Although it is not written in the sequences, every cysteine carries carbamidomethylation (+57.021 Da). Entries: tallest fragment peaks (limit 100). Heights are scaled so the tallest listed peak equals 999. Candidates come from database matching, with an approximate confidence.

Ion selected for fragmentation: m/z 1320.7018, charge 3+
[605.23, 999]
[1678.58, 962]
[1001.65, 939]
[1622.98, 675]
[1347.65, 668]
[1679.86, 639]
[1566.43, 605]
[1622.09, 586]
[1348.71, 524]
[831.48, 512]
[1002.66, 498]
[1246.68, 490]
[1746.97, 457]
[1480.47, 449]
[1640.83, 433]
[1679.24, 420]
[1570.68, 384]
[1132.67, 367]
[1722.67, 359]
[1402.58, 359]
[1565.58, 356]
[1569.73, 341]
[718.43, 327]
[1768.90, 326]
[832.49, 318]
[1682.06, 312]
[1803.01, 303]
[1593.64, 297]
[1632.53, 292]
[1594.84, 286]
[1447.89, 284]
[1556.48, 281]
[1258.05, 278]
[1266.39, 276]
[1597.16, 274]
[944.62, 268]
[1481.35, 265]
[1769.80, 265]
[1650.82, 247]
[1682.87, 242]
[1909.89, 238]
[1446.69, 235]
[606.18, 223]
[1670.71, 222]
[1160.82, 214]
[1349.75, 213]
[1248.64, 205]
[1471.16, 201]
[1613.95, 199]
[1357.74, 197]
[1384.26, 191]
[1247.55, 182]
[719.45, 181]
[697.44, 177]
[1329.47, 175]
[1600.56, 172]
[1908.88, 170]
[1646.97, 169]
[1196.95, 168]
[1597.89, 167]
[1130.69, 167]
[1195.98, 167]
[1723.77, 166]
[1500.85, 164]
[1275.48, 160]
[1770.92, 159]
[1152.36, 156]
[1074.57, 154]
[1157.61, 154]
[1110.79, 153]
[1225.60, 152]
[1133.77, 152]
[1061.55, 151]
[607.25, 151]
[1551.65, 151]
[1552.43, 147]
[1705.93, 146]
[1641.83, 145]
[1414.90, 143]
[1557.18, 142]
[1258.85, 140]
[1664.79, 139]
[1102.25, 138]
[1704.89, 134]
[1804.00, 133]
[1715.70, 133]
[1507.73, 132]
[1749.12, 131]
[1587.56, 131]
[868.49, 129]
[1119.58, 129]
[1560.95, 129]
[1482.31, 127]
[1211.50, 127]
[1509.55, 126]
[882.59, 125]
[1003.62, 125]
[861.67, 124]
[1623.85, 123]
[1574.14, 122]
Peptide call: AGVKLEVANM[Oxidation]QAELVAKPSVSVEFVTNMGIIIPDFAR (secure, 99%)
Precursor error: -1.6 ppm
Intensity explained: 59%
Protein's organism: Homo sapiens
Stretches of unproven order: A1-K4, L5-E6, M10-Q11, A12-V15, P18-V20, S21-V22, P33-R37
Identified fragments: 605.23 y5 | 718.43 y6 | 831.48 y7 | 944.62 y8 | 1001.65 y9 | 1132.67 y10 | 1246.68 y11 | 1347.65 y12 | 1446.69 y13 | 1593.64 y14 | 1722.67 y15 | 1908.88 y17 | 1160.82 y21++ | 1195.98 y22++ | 1402.58 y26++ | 1597.16 y29++ | 1632.53 y30++ | 1682.06 y31++ | 1803.01 y33++ | 697.44 b7 | 882.59 b9 | 1157.61 b11 | 1569.73 b15 | 1640.83 b16 | 1768.90 b17 | 1414.90 b27++ | 1480.47 b28++ | 1565.58 b30++ | 1622.09 b31++ | 1678.58 b32++ | 1704.89 y15-H2O | 1211.50 b12-NH3 | 1110.79 b22-H2O++ | 1556.48 b30-H2O++ | 1119.58 b22++ or b32+++ | 606.18 y5 13C | 719.45 y6 13C | 832.49 y7 13C | 1002.66 y9 13C | 1133.77 y10 13C | 1247.55 y11 13C | 1348.71 y12 13C | 1570.68 b15 13C | 1641.83 b16 13C | 1705.93 y15-H2O 13C | 1723.77 y15 13C | 1769.80 b17 13C | 1909.89 y17 13C

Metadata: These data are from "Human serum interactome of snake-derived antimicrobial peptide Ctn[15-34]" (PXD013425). The sample was prepared from Homo sapiens. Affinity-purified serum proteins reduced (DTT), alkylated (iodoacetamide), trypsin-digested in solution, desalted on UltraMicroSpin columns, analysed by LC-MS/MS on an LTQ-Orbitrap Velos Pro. Proteins were digested with trypsin. Instrument and fragmentation method: LTQ Orbitrap Velos, CID. Fragment m/z values are accurate only to about 0.5.